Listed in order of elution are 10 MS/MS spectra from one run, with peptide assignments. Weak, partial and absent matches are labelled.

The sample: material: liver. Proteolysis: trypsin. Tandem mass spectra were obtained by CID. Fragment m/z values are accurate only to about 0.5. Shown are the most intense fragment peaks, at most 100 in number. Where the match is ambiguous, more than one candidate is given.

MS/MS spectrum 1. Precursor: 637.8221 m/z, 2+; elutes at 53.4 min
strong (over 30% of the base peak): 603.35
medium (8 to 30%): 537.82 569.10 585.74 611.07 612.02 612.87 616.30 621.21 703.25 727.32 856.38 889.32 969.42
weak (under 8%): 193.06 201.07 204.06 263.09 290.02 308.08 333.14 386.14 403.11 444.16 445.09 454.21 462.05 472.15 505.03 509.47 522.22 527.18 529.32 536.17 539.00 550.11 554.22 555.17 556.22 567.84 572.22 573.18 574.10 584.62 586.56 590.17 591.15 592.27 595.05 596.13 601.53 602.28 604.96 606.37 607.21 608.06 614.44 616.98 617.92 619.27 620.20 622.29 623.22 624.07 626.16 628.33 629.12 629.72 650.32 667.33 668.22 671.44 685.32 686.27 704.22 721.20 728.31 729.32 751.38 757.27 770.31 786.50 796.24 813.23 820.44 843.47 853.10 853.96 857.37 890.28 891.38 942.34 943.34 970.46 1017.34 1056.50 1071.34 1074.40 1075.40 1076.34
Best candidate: unassigned

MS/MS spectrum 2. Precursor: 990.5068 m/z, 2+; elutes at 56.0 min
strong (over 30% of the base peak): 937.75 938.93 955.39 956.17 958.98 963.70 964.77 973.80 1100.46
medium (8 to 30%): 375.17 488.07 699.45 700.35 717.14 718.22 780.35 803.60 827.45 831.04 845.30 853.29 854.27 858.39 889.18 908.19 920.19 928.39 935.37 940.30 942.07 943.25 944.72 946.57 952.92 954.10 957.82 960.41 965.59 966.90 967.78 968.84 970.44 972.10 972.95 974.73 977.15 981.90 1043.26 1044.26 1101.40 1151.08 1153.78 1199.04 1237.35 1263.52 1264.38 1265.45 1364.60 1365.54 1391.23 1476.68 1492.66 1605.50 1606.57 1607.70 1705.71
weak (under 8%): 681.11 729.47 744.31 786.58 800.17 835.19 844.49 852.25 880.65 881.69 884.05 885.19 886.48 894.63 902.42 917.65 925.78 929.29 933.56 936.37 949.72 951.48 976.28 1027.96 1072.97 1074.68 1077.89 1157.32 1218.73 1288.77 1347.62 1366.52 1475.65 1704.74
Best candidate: (cam)-FAVLQTYGDTTHTLVEK
Reliability: tentative
What each peak is: y7 827.45, y8 928.39, y10 1100.46, y11 1263.52, y12 1364.60, y12-NH3 1347.62, y3 or b3 375.17, y14²⁺ or b14²⁺ 803.60, y13 or b13 1492.66, y8 13C 929.29, y10 13C 1101.40

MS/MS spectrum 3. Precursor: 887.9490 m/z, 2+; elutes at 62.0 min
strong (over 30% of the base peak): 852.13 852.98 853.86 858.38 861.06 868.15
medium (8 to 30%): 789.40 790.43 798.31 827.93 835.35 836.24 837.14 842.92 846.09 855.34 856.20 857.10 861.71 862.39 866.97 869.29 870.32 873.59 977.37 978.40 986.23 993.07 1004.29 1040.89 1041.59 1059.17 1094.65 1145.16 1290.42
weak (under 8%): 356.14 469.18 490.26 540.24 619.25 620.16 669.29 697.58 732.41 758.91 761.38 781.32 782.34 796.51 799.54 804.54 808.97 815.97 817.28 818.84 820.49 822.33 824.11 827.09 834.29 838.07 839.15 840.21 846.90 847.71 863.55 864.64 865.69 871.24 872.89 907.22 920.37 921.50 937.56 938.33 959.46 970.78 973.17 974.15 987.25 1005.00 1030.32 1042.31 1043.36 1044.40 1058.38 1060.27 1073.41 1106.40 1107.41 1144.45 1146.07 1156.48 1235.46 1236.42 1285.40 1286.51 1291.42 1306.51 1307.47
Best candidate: (cam)-VAGALAEEGMGLEEITK
Reliability: tentative
What each peak is: y4 490.26, y5 619.25, y6 732.41, y7 789.40, y8 920.37, y9 977.37, y10 1106.40, y11 1235.46, y12 1306.51, b4 356.14, b5 469.18, b6 540.24, b7 669.29, b8 798.31, b9 855.34, b11 1043.36, b12 1156.48, y9-H2O 959.46, y7 13C 790.43, y9 13C 978.40, y10 13C 1107.41, y11 13C 1236.42, y12 13C 1307.47

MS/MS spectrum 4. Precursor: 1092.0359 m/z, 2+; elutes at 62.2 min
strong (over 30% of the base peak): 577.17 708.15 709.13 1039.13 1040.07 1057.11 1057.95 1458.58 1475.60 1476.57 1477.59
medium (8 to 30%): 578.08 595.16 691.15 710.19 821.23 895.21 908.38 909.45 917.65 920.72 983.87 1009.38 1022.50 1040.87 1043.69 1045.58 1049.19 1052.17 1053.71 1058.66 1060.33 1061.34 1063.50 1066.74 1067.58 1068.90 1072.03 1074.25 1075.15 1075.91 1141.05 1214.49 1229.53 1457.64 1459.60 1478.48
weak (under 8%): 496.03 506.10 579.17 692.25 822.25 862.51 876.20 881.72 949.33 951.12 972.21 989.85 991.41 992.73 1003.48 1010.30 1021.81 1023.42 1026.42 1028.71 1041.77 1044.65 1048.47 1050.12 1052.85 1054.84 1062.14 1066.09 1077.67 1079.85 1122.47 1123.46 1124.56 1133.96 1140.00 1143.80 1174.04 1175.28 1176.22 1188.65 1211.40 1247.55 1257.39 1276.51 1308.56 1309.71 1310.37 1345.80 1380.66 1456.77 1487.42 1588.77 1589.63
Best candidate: (cam)-YESSALPAGQLTSLPDYASR
Reliability: leaning
What each peak is: y7 821.23, y8 908.38, y9 1009.38, y10 1122.47, y14 1475.60, y15 1588.77, b5 595.16, b8 876.20, y9-H2O 991.41, b4-H2O 506.10, b5-H2O 577.17, b12-H2O 1257.39, a12 1247.55, y6-NH3 or b6-NH3 691.15, b6 or y6 708.15, b14-H2O or y14-H2O 1457.64, b14-NH3 or y14-NH3 1458.58, y7 13C 822.25, y8 13C 909.45, y9 13C 1010.30, y10 13C 1123.46, y14 13C 1476.57, y15 13C 1589.63

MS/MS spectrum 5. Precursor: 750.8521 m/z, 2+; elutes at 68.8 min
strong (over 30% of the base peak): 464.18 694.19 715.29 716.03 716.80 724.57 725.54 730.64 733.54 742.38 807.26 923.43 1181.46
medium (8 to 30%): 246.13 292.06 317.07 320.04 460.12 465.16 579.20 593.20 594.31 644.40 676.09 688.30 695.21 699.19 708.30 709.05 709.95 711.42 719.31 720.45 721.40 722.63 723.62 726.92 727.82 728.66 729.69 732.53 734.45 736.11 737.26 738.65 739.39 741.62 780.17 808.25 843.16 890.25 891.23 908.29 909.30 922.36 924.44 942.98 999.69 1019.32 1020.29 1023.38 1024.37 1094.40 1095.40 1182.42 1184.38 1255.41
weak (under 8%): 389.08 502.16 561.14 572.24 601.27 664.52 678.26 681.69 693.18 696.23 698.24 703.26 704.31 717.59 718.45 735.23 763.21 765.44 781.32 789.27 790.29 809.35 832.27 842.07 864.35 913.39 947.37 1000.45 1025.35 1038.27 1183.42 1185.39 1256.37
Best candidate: (cam)-DFSATDLTEFAAR
Reliability: tentative
Lower-ranked matches: D(cam)FSATDLTEFAAR (doubtful)
What each peak is (best match): y2 246.13, y3 317.07, y4 464.18, y5 593.20, y8 922.36, y9 1023.38, y10 1094.40, y11 1181.46, b2 320.04, b5 579.20, b8 908.29, b10 1184.38, b11 1255.41, y7-NH3 790.29, b3-H2O 389.08, b4-H2O 460.12, b5-H2O 561.14, b6-H2O 676.09, b8-H2O 890.25, b9-H2O 1019.32, a2 292.06, y6 or b6 694.19, y7 or b7 807.26, parent-H2O²⁺ 741.62, y4 13C 465.16, b8-H2O 13C 891.23, b8 13C 909.30, b9-H2O 13C 1020.29, y9 13C 1024.37, y10 13C 1095.40, y11 13C 1182.42, b10 13C 1185.39, b11 13C 1256.37

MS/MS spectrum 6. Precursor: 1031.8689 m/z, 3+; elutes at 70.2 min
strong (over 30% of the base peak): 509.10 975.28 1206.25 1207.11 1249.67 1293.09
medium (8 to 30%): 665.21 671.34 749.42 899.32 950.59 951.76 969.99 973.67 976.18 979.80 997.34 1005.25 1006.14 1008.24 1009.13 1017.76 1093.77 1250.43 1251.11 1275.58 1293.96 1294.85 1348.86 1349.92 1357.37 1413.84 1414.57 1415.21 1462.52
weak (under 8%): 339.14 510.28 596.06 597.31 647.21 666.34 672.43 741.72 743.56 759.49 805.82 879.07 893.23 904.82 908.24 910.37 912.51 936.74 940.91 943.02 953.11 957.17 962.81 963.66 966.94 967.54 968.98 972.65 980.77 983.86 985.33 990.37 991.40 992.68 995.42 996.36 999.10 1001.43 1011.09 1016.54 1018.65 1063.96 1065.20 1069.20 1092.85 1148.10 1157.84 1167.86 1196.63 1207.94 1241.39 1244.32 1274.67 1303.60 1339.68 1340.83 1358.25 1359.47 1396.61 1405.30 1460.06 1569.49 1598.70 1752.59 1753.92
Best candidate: (cam)-LPLQSSPEGLDAAFIGVPLDTGTSNRPGAR
Reliability: fairly confident
Bonds covered: 12 of 29
What each peak is: y10 1016.54, y13²⁺ 671.34, y15²⁺ 749.42, y19²⁺ 950.59, y20²⁺ 1008.24, y23²⁺ 1157.84, y24²⁺ 1206.25, y25²⁺ 1249.67, y26²⁺ 1293.09, y27²⁺ 1357.37, y28²⁺ 1413.84, y29²⁺ 1462.52, y29³⁺ 975.28, b6-H2O 665.21, b4 or y10²⁺ 509.10

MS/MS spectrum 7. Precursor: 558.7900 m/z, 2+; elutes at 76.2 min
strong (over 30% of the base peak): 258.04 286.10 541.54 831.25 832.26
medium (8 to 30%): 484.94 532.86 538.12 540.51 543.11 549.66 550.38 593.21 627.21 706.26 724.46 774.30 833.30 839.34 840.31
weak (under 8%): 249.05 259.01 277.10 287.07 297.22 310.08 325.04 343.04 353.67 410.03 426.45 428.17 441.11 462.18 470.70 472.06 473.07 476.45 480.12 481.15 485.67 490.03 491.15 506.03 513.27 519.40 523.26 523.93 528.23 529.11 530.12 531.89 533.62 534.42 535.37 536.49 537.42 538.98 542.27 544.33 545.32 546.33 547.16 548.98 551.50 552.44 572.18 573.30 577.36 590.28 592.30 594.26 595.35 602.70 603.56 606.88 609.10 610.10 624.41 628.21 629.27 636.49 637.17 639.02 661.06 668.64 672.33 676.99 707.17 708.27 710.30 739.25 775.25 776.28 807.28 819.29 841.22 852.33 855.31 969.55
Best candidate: (cam)-DLGFFGIYK
Reliability: tentative
Lower-ranked matches: D(cam)LGFFGIYK (doubtful)
What each peak is (best match): y2 310.08, y4 480.12, y5 627.21, y6 774.30, y7 831.25, b2 286.10, b3 343.04, b4 490.03, b5 637.17, b7 807.28, b3-H2O 325.04, b4-H2O 472.06, a2 258.04, parent-H2O²⁺ 549.66, y4 13C 481.15, b4 13C 491.15, y5 13C 628.21, y6 13C 775.25, y7 13C 832.26

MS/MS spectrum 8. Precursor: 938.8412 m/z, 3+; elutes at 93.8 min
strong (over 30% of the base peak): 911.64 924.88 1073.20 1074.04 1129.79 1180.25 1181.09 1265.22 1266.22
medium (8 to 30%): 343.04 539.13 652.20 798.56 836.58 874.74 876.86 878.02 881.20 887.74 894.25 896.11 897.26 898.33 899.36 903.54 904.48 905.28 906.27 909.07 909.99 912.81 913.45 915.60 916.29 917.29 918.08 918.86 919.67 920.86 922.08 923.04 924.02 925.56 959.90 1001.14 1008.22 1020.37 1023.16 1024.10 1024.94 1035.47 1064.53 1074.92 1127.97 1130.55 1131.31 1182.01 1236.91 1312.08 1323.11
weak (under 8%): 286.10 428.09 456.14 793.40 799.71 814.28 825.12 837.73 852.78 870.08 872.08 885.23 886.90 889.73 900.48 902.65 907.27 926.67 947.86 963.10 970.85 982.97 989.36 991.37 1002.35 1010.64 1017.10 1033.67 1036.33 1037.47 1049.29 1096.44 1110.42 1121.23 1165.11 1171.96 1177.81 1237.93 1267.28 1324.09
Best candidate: (cam)-IDGITIVQSLAIMEYLEETRPIPR
Reliability: doubtful
What each peak is: y15²⁺ 916.29, y16²⁺ 959.90, y18²⁺ 1073.20, y19²⁺ 1129.79, y20²⁺ 1180.25, y21²⁺ 1236.91, y22²⁺ 1265.22, y23²⁺ 1323.11, b2 286.10, b3 343.04, b4 456.14, b16²⁺ 909.99

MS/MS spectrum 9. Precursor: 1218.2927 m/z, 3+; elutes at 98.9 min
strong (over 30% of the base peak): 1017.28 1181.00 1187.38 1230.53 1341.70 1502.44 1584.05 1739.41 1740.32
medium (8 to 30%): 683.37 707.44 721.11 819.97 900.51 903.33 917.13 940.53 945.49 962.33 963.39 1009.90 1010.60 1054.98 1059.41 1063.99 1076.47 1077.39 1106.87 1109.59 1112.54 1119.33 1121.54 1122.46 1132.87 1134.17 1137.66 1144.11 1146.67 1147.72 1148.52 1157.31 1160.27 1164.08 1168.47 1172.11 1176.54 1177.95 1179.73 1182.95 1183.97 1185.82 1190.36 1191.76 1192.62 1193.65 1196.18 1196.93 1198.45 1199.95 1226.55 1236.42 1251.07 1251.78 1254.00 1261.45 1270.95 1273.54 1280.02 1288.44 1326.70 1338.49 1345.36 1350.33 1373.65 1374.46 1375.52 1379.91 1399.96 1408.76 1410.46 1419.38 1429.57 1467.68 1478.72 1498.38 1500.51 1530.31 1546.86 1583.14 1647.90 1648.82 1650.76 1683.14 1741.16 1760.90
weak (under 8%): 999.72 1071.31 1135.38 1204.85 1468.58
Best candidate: LSFFFDFKGPSIALDTAC(cam)SSSLLALQNAYQAIR as its M+1 isotope
Reliability: leaning
What each peak is: y8 963.39, y9 1076.47, y10 1147.72, y12 1373.65, y22²⁺ 1190.36, b11 1273.54, b22²⁺ 1196.93, b25²⁺ 1345.36, b31²⁺ 1683.14, b32²⁺ 1739.41, y8-H2O 945.49, b9-H2O 1071.31, y12 13C 1374.46

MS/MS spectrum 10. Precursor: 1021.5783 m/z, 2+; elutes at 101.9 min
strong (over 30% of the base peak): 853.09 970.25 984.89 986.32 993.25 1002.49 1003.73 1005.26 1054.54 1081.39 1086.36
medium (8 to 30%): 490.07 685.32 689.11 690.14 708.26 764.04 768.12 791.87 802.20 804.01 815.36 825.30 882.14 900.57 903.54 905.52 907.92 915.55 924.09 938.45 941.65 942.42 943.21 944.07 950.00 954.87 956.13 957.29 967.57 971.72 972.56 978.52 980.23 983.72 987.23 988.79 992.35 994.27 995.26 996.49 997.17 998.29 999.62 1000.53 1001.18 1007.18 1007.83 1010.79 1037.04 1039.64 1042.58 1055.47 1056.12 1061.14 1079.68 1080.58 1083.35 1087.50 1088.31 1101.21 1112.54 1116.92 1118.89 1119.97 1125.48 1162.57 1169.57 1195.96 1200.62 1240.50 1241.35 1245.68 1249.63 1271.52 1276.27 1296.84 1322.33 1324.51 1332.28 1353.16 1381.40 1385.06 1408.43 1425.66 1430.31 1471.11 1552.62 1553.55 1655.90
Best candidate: (cam)-AVSSGILSALGNLLAQTIEK
Reliability: tentative
What each peak is: y4 490.07, y6 689.11, y7 802.20, y8 915.55, y10 1086.36, y18²⁺ 907.92, b7 685.32, b13 1240.50, b16 1552.62, b9-H2O 825.30, a9 815.36, y6 13C 690.14, y10 13C 1087.50, b13 13C 1241.35, b16 13C 1553.55